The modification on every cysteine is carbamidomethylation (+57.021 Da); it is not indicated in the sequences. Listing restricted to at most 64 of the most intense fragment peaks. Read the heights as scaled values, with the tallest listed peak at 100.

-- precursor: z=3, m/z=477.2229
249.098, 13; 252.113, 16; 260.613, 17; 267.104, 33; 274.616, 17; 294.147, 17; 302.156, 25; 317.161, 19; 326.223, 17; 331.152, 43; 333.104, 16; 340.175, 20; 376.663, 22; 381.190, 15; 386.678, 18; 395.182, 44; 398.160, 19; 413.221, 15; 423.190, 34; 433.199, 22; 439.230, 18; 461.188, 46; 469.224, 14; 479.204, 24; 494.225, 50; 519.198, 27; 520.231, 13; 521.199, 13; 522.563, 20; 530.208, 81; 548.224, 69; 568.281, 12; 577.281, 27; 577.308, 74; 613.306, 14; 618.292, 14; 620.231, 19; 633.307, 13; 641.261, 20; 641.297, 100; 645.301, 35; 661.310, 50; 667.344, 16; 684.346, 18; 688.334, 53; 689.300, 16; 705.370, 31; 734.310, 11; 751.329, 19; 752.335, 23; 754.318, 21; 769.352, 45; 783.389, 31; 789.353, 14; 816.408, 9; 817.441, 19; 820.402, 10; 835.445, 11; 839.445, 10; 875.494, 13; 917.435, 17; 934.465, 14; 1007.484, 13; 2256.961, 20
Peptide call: GHEHSIQFAEM(+15.99)K (confidence 99%)
Molecular formula: C61H92N18O20S | Mass error: +0.9 ppm | Bond coverage: 8 of 11 | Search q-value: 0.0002 | Protein's organism: Homo sapiens | Observed mass: 1428.647 Da
Marked peaks:
ion	m/z
b5++	274.616
y2	294.147
b6++	331.152
y6-NH3++	376.663
b7-NH3++	386.678
b7++	395.182
y3	423.190
b4	461.188
y4	494.225
b5-H2O	530.208
b5	548.224
y10++	618.292
a6	633.307
y5	641.297
b6	661.310
y6-H2O	751.329
y6-NH3	752.335
y6	769.352
b7	789.353
b9	1007.484

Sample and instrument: Species: Homo sapiens. For digestion, trypsin was used. Instrument for these spectra: timsTOF Pro. Processing: isotope clusters collapsed and converted to charge 1; other peaks left as measured.